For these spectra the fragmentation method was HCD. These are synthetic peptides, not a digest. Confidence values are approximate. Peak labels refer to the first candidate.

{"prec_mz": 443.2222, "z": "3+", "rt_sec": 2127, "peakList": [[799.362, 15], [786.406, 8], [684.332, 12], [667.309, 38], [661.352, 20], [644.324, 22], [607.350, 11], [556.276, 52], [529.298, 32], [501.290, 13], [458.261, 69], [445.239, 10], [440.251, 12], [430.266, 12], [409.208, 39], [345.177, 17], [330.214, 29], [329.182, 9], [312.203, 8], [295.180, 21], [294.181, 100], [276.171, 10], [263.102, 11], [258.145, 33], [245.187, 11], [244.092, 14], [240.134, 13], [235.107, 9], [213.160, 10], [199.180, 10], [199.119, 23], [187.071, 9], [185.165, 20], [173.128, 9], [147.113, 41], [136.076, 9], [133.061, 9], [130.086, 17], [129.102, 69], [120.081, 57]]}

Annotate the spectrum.
y1+ +K	147.113
y2+ +F	294.181
y3+ +D	409.208
y4+ +F	556.276
y5+ +Q	684.332
y6+ +D	799.362
b2+ +KE	258.145
b3+ +S	345.177
b4+ +L	458.261
b5+ +A	529.298
b6+ +D	644.324
y1-H2O+	129.102
y1-NH3+	130.086
y2-H2O+	276.171
y5-NH3+	667.309
b2-H2O+	240.134
b4-H2O+	440.251
a4+	430.266
internal AD	187.071
internal FD-CO	235.107
internal DQ	244.092
internal FD	263.102
imm F	120.081

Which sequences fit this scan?
1. KESLADQFDFK | 0.99

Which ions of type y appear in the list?
y1, y2, y3, y4, y5 and y6.

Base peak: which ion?
m/z 294.181 is y2+: the last 2 residues (FK), charge 1+.

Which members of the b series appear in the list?
b2, b3, b4, b5 and b6.

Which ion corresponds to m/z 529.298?
The signal at m/z 529.298 corresponds to b5+, namely the first 5 residues (KESLA), charge 1+.